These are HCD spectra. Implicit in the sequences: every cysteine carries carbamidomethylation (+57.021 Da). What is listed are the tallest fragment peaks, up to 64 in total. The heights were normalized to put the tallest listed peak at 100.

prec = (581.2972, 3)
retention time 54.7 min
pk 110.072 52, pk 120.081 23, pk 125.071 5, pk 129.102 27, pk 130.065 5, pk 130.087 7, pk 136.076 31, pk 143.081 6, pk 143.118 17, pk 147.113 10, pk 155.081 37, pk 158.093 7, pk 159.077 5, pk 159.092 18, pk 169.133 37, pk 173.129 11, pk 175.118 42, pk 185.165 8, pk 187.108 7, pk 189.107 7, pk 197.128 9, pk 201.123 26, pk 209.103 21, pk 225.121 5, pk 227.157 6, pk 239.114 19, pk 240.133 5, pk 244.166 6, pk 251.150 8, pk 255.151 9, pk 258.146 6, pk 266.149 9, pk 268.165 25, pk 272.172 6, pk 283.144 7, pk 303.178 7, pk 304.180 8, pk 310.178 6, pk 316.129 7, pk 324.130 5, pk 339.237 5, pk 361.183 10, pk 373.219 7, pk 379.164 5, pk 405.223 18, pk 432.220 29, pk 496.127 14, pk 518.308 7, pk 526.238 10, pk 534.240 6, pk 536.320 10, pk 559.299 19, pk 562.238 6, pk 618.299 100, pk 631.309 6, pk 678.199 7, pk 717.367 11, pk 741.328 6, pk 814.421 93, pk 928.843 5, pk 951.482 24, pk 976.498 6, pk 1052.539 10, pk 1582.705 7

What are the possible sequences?
PGLVDAHTHPVWAGER
P(correct): 99%

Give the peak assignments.
175.118 (y1), 361.183 (y3), 432.220 (y4), 618.299 (y5), 717.367 (y6), 814.421 (y7), 951.482 (y8), 155.081 (b2), 268.165 (b3), 158.093 (y1-NH3), 169.133 (internal PV-CO), 197.128 (internal PV), 209.103 (internal AH), 239.114 (internal HT), 324.130 (internal DAH), 110.072 (immonium H), 159.092 (immonium W)